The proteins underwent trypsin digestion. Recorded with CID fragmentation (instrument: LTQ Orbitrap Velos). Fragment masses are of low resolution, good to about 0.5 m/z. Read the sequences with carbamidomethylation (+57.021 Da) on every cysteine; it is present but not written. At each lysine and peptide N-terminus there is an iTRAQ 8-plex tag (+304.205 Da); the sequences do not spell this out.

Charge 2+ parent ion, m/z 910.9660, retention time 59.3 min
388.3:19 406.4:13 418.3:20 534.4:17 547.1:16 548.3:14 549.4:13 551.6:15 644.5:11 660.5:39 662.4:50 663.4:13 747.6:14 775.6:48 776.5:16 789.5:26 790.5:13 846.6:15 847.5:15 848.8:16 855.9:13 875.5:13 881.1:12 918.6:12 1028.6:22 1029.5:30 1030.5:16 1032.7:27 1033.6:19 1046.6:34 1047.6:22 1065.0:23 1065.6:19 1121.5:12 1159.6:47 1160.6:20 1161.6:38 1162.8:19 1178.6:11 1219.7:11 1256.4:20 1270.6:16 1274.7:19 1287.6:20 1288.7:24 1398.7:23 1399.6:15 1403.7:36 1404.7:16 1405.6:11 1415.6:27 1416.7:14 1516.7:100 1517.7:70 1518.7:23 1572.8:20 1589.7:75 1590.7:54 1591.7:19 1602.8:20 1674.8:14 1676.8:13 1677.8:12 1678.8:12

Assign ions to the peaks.
  418.3 y4
  547.1 y5
  660.5 y6
  789.5 y7
  918.6 y8
  1046.6 y9
  1159.6 y10
  1287.6 y11
  1415.6 y12
  406.4 b1
  534.4 b2
  662.4 b3
  775.6 b4
  1032.7 b6
  1161.6 b7
  1274.7 b8
  1403.7 b9
  1589.7 b11
  1029.5 y9-NH3
  1270.6 y11-NH3
  1398.7 y12-NH3
  1572.8 b11-NH3
  747.6 a4
  875.5 a5
  644.5 b3-H2O or y11++
  663.4 b3 13C
  776.5 b4 13C
  790.5 y7 13C
  1030.5 y9-NH3 13C
  1033.6 b6 13C
  1047.6 y9 13C
  1160.6 y10 13C
  1162.8 b7 13C
  1399.6 y12-NH3 13C
  1404.7 b9 13C
  1416.7 y12 13C
  1590.7 b11 13C

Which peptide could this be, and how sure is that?
TQQIQEELEADGR [99%]

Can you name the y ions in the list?
y4, y5, y6, y7, y8, y9, y10, y11 and y12.

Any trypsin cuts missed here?
Zero missed sites.